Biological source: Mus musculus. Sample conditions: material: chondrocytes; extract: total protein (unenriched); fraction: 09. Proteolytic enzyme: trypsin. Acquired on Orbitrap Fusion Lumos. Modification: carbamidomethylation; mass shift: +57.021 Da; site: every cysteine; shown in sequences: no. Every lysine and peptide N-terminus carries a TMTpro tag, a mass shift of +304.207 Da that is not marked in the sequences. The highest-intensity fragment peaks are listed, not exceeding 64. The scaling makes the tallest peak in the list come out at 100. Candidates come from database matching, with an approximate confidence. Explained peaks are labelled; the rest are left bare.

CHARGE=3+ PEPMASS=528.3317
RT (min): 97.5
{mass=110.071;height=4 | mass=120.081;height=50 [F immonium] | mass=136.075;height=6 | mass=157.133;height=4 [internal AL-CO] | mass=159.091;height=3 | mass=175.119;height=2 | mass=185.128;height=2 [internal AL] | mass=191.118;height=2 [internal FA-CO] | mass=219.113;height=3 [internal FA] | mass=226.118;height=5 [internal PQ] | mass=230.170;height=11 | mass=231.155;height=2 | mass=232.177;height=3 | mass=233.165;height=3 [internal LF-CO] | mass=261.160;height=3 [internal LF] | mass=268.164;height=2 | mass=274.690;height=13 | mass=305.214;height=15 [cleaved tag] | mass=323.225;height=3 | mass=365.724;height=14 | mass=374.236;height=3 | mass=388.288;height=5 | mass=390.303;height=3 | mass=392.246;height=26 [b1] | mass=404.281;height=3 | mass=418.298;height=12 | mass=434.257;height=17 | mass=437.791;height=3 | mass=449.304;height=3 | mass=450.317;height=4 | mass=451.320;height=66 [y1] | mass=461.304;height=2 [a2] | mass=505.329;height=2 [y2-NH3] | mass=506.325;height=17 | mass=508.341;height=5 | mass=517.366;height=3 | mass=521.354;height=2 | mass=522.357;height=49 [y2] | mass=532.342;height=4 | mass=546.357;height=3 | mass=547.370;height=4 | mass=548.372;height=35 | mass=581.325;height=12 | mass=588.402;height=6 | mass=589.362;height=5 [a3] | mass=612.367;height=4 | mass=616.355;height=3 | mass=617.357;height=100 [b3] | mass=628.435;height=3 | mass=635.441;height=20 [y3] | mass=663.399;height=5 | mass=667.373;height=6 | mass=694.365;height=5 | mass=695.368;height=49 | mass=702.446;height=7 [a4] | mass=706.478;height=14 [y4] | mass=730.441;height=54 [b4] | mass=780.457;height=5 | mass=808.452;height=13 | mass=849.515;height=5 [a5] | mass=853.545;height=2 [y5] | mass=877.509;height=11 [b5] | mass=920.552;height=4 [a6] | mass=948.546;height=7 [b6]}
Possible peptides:
1) SPQLFALAK	0.99
Molecular formula: C62[13C]14H125N13[15N]4O18
Calculated mass: 1581.9740 Da
Explained intensity: 61%
Bonds covered: 7 of 8
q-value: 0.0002
Protein: Tetratricopeptide repeat protein 27 (Ttc27, Q8CD92)
Taxon: Mus musculus
Precursor neutral mass: 1581.973 Da
Residues whose order the peaks leave open: P2-Q3